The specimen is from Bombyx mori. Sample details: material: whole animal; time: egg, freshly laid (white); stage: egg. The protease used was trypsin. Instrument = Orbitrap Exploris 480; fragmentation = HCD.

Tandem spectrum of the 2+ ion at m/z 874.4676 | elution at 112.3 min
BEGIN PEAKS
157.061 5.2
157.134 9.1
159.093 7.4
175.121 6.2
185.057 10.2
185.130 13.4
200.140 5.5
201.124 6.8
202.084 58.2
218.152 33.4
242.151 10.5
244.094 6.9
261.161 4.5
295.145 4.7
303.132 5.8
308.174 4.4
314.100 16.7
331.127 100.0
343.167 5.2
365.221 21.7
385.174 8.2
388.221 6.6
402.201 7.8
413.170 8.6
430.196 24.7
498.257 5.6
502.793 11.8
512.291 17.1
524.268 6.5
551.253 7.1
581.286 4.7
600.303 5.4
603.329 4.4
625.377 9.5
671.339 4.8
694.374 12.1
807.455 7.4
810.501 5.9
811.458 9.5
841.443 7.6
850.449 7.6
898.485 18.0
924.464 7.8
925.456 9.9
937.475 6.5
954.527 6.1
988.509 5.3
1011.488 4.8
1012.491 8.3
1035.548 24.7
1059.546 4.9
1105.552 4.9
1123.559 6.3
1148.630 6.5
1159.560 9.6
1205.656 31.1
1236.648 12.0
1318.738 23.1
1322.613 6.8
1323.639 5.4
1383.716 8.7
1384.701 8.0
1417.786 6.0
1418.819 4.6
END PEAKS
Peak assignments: 218.152 is y2 +AK, 365.221 is y3 +F, 512.291 is y4 +F, 625.377 is y5 +L, 811.458 is y6 +W, 898.485 is y7 +S, 1035.548 is y8 +H, 1148.630 is y9 +L, 1205.656 is y10 +G, 603.329 is y10++, 1318.738 is y11 +L, 202.084 is b2 +SN, 331.127 is b3 +E, 430.196 is b4 +V, 600.303 is b6 +LG, 850.449 is b8 +LH, 937.475 is b9 +S, 1123.559 is b10 +W, 1236.648 is b11 +L, 1383.716 is b12 +F, 200.140 is y2-H2O, 201.124 is y2-NH3, 185.057 is b2-NH3, 314.100 is b3-NH3, 413.170 is b4-NH3, 1105.552 is b10-H2O, 303.132 is a3, 402.201 is a4, 244.094 is int(NE), 261.161 is int(LF), 295.145 is int(FF), 308.174 is int(GLH), 343.167 is int(NEV), 524.268 is int(LHSW), 159.093 is immonium W
Leading candidate: SNEVLGLHSWLFFAK, probability 0.99
Modified residues: none
Theoretical neutral mass: 1746.9093 Da
Error: +6.5 ppm
Matched intensity: 71%
Bond coverage: 12 of 14
Source protein: EndoU domain-containing protein (101740108, A0A8R2APU2)
Precursor neutral mass: 1746.921 Da